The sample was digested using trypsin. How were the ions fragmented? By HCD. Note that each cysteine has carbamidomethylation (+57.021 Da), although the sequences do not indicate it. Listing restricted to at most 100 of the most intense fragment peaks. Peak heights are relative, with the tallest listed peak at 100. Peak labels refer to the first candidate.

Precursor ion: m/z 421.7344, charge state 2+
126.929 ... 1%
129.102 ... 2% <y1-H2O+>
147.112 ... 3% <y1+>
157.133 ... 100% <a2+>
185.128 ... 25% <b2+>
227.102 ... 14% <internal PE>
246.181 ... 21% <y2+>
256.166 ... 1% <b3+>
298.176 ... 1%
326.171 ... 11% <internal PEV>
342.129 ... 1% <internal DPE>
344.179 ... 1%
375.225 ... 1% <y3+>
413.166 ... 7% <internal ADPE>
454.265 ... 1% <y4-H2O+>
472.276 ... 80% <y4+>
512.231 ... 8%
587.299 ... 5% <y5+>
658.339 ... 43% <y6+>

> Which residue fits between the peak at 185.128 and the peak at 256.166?
They sit 71.038 apart, and that matches alanine (A) (residue mass 71.037).

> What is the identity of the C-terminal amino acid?
Lysine, written K.

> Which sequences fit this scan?
AIADPEVK
Confidence in the match: near certain, 99%